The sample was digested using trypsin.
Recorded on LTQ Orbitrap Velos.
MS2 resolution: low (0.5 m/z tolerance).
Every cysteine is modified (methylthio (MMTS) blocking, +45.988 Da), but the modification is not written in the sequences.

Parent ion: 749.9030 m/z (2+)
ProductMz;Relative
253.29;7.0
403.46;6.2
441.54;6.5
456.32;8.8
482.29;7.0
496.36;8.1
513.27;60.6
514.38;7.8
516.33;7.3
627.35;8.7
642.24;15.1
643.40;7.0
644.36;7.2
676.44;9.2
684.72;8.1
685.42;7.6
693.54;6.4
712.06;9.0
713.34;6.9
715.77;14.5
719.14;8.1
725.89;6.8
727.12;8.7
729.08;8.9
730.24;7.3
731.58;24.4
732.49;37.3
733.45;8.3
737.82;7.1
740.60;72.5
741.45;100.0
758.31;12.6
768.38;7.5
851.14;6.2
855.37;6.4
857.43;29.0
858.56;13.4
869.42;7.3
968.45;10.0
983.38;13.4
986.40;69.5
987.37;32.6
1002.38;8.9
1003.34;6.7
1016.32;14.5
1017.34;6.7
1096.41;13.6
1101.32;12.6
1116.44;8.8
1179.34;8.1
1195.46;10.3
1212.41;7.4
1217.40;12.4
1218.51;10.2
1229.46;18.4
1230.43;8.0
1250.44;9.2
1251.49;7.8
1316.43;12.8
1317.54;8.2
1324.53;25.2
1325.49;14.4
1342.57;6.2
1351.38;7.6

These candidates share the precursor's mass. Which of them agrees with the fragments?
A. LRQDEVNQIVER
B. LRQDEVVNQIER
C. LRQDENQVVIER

Option: A; peptide: LRQDEVNQIVER.

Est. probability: 0.99
Matched peaks: 513.27 (b4), 514.38 (b4+i), 516.33 (y4), 627.35 (y5-17), 642.24 (b5), 643.40 (b5+i), 644.36 (y5), 693.54 (y11^2), 713.34 (a6), 740.60 (p-18^2), 758.31 (y6), 855.37 (b7), 857.43 (y7), 858.56 (y7+i), 968.45 (y8-18), 983.38 (b8), 986.40 (y8), 987.37 (y8+i), 1096.41 (b9), 1101.32 (y9), 1195.46 (b10), 1212.41 (y10-17), 1229.46 (y10), 1230.43 (y10+i), 1324.53 (b11), 1325.49 (b11+i)